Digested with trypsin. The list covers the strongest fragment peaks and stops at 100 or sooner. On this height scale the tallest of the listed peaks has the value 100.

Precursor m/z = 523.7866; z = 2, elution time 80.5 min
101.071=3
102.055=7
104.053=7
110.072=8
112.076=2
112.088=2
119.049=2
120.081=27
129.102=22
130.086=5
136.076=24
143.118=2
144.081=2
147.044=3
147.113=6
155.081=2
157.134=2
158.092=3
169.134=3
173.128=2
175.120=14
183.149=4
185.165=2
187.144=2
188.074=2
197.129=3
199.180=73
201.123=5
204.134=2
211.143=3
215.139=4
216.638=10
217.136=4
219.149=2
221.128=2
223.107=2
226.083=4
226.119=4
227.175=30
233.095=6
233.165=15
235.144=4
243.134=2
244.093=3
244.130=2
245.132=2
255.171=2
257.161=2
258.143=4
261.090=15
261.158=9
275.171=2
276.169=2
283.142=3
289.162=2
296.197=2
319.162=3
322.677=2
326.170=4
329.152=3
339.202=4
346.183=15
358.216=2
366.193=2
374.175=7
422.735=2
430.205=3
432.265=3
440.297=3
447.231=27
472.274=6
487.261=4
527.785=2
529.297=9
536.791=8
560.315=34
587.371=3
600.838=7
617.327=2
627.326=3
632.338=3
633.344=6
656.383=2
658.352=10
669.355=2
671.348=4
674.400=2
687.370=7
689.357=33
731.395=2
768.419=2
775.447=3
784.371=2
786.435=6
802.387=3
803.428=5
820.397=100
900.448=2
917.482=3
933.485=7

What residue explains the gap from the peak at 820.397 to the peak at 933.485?
They sit 113.088 apart, and that matches leucine or isoleucine (L/I) (residue mass 113.084).

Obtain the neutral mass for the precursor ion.
Mass (neutral) 1045.559 Da, computed as (m/z − 1.00728) × 2.

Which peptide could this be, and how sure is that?
LIMELTGGGR
Conf.: near certain, 99%
Not ruled out: n/a

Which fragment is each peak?
102.055: Imm-E; 104.053: Imm-M; 112.088: Imm-R-NH3; 158.092: y1-NH3; 175.120: y1; 187.144: internal LT-CO; 197.129: internal LT-H2O; 199.180: a2; 215.139: internal LT; 217.136: internal IM-CO; 227.175: b2; 233.095: internal ME-CO; 243.134: internal EL; 245.132: internal IM; 261.090: internal ME; 289.162: y3; 346.183: y4; 358.216: b3; 374.175: internal IME; 430.205: y5-NH3; 447.231: y5; 487.261: b4; 560.315: y6; 671.348: y7-H2O; 689.357: y7; 802.387: y8-H2O; 820.397: y8; 933.485: y9

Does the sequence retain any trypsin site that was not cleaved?
None were missed.